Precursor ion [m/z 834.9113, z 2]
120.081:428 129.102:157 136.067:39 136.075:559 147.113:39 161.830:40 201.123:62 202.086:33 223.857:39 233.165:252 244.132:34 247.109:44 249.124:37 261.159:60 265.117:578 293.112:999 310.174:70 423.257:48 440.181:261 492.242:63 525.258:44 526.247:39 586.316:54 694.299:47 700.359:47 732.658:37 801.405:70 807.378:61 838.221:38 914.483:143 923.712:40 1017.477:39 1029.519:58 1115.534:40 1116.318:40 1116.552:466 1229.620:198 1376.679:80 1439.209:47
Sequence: YEFISDLTNYLYK (confident)
Matched intensity: 86%; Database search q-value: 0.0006; From protein: Clathrin heavy chain (chcA, P25870); Organism: Dictyostelium discoideum; Measured neutral mass: 1667.808 Da
Peak assignments: 120.081 is immonium F | 129.102 is y1-H2O | 136.075 is immonium Y | 147.113 is y1 | 201.123 is internal-IS | 233.165 is internal-FI-CO | 261.159 is internal-FI | 265.117 is a2 | 293.112 is b2 | 310.174 is y2 | 423.257 is y3 | 440.181 is b3 | 492.242 is internal-LTNY | 586.316 is y4 | 700.359 is y5 | 801.405 is y6 | 914.483 is y7 | 1029.519 is y8 | 1116.552 is y9 | 1229.620 is y10 | 1376.679 is y11

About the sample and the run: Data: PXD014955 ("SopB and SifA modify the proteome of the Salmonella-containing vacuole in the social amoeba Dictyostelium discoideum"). Organisms in this study: Dictyostelium discoideum and Salmonella enterica subsp. enterica serovar Typhimurium str. 14028S. Digestion was done with trypsin. Spectra were acquired by HCD fragmentation; the instrument was Q Exactive.